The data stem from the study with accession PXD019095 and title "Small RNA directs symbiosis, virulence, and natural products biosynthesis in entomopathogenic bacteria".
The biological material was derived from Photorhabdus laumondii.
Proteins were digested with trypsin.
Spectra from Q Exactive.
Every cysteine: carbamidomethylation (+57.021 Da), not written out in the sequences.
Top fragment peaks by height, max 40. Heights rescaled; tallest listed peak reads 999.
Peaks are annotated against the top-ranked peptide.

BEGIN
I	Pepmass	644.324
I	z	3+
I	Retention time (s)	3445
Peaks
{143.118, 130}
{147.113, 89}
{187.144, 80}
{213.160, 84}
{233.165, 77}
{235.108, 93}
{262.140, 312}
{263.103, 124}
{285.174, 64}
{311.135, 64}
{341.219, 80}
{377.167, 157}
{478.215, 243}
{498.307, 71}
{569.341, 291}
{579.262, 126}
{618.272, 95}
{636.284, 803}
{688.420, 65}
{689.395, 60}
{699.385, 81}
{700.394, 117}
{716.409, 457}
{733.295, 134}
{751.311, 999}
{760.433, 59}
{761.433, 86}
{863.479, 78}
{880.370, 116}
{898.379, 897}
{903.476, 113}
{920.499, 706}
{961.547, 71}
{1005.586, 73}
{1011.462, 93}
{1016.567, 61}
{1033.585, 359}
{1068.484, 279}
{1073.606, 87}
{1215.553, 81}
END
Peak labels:
147.11  y1
262.14  y2
377.17  y3
478.22  y4
579.26  y5
636.28  y6
751.31  y7
898.38  y8
1011.46  y9
1068.48  y10
1215.55  y11
498.31  b4
569.34  b5
285.17  b5^2+
716.41  b6
863.48  b7
920.50  b8
1033.59  b9
618.27  y6-H2O
733.30  y7-H2O
880.37  y8-H2O
699.39  b6-NH3
903.48  b8-NH3
688.42  a6
1005.59  a9
235.11  internal FD-CO
263.10  internal FD
Proposed peptides:
#1 KIQQAFFGLFDGTTDDK, 0.99
Modified residues: none | Cleavages seen: 13 of 16 | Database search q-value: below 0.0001 | Source protein: Branched-chain-amino-acid aminotransferase (ilvE, A0A6L9JM50) | Species: Photorhabdus laumondii | Residues the ladder does not order: K1-Q4